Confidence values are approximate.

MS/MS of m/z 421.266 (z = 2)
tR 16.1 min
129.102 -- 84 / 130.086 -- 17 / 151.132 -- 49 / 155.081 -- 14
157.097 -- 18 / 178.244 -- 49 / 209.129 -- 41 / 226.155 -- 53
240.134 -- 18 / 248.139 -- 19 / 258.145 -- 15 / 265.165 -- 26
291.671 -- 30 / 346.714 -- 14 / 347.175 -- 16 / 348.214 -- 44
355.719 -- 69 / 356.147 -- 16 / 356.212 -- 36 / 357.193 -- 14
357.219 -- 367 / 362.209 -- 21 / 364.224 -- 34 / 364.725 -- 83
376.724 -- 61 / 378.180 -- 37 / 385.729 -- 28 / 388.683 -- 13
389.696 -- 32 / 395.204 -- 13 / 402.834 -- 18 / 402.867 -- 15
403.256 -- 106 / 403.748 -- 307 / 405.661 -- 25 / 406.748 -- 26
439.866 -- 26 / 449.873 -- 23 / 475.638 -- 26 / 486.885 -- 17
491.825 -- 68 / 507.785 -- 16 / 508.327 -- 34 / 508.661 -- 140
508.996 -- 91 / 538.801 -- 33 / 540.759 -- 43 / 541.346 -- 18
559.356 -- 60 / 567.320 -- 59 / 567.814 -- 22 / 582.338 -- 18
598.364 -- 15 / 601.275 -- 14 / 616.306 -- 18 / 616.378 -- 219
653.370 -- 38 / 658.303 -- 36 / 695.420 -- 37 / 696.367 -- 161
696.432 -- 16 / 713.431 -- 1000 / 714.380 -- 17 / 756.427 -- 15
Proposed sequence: KPGVQGKK
Assignment confidence: very high, 99%
Not ruled out: none
Mods: none
Elemental formula: C37H68N12O10
Cleavages seen: 5 of 7
Source protein: Neurogenic locus notch homolog protein 1 (NOTCH1, P46531)
Position in protein: 2150-2157
Protein's organism: Homo sapiens
Annotated peaks: 713.431 y7; 357.219 y7++; 616.378 y6; 129.102 y1-H2O; 559.356 y5; 567.320 b6; 226.155 b2; 348.214 b7++; 209.129 b2-NH3; 695.420 b7; 265.165 b3-H2O; 157.097 int GV; 130.086 y1-NH3; 155.081 int PG

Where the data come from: This sample is of Homo sapiens origin. Conditions of this sample: material: CD34-enriched hematopoietic progenitor cells from mobilized blood; clinical group: benign (no hematological malignancy); extract: HLA class I peptides (W6/32 immunoaffinity); method: nano-LC-MS/MS, Orbitrap Fusion Lumos, CID, positive. Measurement was carried out with no protease digestion. The experiment used CID for fragmentation.